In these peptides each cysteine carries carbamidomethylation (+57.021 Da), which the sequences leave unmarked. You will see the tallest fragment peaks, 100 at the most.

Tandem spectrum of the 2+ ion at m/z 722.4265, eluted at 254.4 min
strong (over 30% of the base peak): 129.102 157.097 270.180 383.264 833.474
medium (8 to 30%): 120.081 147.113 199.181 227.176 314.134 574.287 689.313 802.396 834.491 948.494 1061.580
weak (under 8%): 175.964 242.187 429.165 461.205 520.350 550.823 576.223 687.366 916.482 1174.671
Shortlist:
#1 [Carbamyl]-LLLLDPTDFLIK	90%
Modified residues: carbamylation on the N-terminus; Chemical formula: C69H114N14O19; Precursor mass error: -0.0 ppm; Share of listed intensity explained: 85%; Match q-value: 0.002; Order not fixed by the main ion series: P6-D8, F9-I11
Ion assignments: 120.081 [immonium F]; 129.102 [a1]; 147.113 [y1]; 157.097 [b1]; 199.181 [internal LL-CO]; 227.176 [internal LL]; 242.187 [a2]; 270.180 [b2]; 314.134 [internal DPT]; 383.264 [b3]; 461.205 [internal PTDF]; 520.350 [y4]; 574.287 [internal PTDFL]; 687.366 [internal PTDFLI]; 833.474 [y7]; 948.494 [y8]; 1061.580 [y9]; 1174.671 [y10]

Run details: Peptides were generated by digestion with trypsin. The instrument in this experiment was Q Exactive.